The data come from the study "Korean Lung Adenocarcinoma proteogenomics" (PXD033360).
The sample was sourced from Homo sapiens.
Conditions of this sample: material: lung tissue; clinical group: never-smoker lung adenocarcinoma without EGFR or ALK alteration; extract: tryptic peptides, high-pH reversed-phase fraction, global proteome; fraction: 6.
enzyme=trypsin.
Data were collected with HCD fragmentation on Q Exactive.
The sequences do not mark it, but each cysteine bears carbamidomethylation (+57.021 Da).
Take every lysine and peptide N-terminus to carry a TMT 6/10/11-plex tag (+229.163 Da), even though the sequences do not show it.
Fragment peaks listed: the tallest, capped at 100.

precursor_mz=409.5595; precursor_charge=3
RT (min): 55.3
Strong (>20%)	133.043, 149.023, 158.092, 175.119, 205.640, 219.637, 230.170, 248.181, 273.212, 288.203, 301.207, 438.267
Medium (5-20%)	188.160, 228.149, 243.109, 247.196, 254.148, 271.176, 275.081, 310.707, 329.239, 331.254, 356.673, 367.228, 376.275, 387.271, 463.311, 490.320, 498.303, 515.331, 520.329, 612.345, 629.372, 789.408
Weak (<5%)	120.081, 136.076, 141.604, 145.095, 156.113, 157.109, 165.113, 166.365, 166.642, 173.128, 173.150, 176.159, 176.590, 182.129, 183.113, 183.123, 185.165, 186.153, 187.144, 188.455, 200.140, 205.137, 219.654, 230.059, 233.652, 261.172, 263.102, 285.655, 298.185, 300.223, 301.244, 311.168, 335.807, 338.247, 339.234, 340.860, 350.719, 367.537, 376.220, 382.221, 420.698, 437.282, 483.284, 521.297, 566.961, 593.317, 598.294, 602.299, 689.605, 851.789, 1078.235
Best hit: AHCNQVIR
Estimated confidence: very high, 99%
PTMs: only the fixed ones | Formula: C48[13C]4H88N17[15N]O14S | Calculated mass: 1225.6553 Da | Error: +1.1 ppm | Bond coverage: 7 of 7 | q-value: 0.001 | Protein's organism: Homo sapiens | Peptide ends: one end was not made by the enzyme
Marked peaks: {"133.043": "imm. C(cam)", "157.109": "y1-H2O", "158.092": "y1-NH3", "175.119": "y1", "219.637": "b2 2+", "230.170": "whole tag", "243.109": "internal-NQ", "271.176": "y2-NH3", "273.212": "a1", "275.081": "internal-CN", "288.203": "y2", "301.207": "b1", "356.673": "b4 2+", "387.271": "y3", "420.698": "b5 2+", "438.267": "b2", "498.303": "y4-NH3", "515.331": "y4", "598.294": "b3", "612.345": "y5-NH3", "629.372": "y5", "789.408": "y6"}